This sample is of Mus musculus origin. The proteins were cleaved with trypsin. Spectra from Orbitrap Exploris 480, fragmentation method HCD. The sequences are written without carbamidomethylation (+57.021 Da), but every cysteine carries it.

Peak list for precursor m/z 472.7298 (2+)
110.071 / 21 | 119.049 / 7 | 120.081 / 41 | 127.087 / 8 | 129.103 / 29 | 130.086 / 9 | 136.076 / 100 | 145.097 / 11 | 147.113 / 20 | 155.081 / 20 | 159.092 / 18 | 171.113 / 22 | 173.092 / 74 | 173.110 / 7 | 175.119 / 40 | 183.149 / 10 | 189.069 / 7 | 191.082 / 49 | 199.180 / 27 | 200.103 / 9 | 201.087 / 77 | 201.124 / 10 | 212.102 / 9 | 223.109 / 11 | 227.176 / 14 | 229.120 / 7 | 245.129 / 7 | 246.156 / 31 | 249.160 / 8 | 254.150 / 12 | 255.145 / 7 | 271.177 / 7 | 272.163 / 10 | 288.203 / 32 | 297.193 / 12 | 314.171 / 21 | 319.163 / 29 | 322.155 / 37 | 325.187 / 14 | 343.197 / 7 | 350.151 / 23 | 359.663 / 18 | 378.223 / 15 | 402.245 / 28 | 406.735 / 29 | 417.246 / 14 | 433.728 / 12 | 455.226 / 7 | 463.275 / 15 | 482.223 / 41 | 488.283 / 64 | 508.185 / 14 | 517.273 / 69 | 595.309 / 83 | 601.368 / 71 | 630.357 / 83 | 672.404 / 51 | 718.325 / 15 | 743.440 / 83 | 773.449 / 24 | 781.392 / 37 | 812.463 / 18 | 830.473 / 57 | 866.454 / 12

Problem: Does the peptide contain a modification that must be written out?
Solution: None.

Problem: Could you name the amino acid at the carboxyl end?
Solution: Lysine, written K.

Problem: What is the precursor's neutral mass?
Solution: The m/z less the proton mass (1.00728), all multiplied by 2, is 943.445 Da.

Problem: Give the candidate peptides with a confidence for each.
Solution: YWLYGDK
Estimated confidence: 99%

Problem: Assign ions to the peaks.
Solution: [(147.113, "y1"), (319.163, "y3"), (482.223, "y4"), (595.309, "y5"), (781.392, "y6"), (350.151, "b2"), (129.103, "y1-H2O"), (130.086, "y1-NH3"), (322.155, "a2"), (136.076, "Imm-Y"), (159.092, "Imm-W")]

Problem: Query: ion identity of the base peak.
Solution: m/z 136.076 represents Imm-Y, namely the immonium ion of tyrosine.

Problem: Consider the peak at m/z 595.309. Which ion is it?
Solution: Identity of m/z 595.309: y5 - the last 5 residues (LYGDK), charge 1+.

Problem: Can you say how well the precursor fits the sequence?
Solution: From the calculated m/z, 472.7293, an error of +1.1 ppm follows.

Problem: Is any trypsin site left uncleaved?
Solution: No, none.